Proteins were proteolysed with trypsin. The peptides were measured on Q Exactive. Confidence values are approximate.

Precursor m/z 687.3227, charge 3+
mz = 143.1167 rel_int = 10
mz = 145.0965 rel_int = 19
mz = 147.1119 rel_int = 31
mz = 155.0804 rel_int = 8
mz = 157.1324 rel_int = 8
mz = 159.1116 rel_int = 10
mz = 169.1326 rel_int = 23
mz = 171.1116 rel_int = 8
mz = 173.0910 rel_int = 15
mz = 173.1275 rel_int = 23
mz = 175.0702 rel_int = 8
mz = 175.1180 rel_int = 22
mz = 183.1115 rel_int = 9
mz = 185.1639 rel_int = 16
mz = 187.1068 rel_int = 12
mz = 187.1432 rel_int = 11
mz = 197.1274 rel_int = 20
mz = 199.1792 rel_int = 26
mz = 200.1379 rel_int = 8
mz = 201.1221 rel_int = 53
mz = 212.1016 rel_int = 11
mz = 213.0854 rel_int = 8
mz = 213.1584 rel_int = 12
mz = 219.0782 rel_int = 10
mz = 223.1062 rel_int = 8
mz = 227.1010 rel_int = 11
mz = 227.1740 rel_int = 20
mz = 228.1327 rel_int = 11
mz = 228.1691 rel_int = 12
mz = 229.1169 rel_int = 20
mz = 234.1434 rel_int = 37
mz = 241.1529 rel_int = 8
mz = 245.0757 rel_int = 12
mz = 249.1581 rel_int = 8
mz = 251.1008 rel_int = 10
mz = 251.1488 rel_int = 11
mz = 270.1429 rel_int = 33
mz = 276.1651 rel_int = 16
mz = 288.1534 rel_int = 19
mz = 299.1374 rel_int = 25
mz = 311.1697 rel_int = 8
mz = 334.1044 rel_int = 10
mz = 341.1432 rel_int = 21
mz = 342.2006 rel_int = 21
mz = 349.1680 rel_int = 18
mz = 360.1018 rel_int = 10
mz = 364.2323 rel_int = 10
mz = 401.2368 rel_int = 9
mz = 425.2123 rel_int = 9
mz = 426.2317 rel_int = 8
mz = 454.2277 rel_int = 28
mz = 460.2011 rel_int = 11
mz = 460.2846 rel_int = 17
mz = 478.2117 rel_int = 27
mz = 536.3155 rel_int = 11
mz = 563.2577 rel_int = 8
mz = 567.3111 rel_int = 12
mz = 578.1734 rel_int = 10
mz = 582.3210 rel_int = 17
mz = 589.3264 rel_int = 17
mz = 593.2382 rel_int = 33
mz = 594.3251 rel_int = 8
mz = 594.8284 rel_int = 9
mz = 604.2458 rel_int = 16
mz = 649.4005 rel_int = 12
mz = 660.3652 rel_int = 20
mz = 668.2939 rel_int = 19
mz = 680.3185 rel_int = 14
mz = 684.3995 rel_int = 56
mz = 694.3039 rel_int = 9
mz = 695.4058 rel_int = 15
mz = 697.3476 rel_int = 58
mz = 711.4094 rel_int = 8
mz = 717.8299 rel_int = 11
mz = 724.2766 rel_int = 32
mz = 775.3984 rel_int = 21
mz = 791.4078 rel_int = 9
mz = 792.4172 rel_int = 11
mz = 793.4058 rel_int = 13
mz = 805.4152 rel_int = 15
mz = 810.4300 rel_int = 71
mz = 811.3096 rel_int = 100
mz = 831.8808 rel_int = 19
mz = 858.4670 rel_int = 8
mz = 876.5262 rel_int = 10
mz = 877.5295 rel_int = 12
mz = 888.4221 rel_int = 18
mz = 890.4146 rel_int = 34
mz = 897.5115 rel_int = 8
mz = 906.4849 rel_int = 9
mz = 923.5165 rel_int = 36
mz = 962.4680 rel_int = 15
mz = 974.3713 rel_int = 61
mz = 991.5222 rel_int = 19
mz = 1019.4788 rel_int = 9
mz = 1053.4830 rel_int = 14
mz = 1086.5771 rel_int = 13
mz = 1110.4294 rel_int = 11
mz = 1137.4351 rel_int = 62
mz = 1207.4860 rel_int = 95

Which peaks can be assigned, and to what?
811.3096: y(7)+; 810.4300: b(7)+; 1137.4351: y(9)+; 974.3713: y(8)+; 697.3476: b(6)+; 201.1221: a(2)+; 234.1434: y(2)+; 923.5165: b(8)+; 593.2382: y(5)+; 724.2766: y(6)+; 147.1119: y(1)+; 454.2277: internal PENL; 478.2117: y(4)+; 341.1432: internal PEN; 229.1169: b(2)+; 349.1680: y(3)+; 680.3185: b(6)-NH3+; 793.4058: b(7)-NH3+; 1086.5771: b(9)+; 567.3111: internal PENLL; 792.4172: b(7)-H2O+; 460.2011: y(4)-H2O+; 360.1018: internal DED; 334.1044: internal SMD; 906.4849: b(8)-NH3+

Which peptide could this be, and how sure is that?
DLKPENLLYYSMDEDSK [99%]

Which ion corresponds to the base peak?
That peak, m/z 811.3096, is y(7)+: the last 7 residues (SMDEDSK), charge 1+.

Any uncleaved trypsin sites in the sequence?
Missed cleavages: none.

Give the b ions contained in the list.
b2, b6, b7, b8 and b9.

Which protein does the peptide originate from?
Calcium/calmodulin dependent protein kinase I (CAMK1, A0A671W072), residues 193 to 209.